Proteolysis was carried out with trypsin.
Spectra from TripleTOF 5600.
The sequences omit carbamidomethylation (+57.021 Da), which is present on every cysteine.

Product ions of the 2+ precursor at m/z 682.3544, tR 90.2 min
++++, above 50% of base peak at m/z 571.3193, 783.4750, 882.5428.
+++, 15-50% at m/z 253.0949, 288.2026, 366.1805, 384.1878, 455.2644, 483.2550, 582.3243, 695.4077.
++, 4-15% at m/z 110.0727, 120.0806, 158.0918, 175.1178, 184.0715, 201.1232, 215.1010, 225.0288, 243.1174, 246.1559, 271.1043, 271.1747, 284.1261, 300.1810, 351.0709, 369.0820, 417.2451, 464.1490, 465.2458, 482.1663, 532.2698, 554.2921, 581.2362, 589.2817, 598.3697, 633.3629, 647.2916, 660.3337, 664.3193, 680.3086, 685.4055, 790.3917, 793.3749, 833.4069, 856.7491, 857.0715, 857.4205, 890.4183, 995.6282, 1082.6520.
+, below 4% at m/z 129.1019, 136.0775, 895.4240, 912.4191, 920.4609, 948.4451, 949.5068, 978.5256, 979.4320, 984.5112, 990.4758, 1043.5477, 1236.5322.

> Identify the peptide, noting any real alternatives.
S[Phospho]GGSLVVLPADLR (prob. 0.99)

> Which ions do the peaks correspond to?
175.1178,y1
288.2026,y2
571.3193,y5
783.4750,y7
882.5428,y8
995.6282,y9
1082.6520,y10
225.0288,b2
369.0820,b4
482.1663,b5
581.2362,b6
680.3086,b7
793.3749,b8
158.0918,y1-NH3
271.1747,y2-NH3
554.2921,y5-NH3
184.0715,b3-H3PO4
271.1043,b4-H3PO4
351.0709,b4-H2O
384.1878,b5-H3PO4
464.1490,b5-H2O
483.2550,b6-H3PO4
582.3243,b7-H3PO4
695.4077,b8-H3PO4
978.5256,b11-H3PO4
633.3629,prec-H3PO4²⁺
201.1232,int. SL
284.1261,int. PAD

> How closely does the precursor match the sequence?
The error is +2.5 ppm, given a calculated m/z of 682.3527.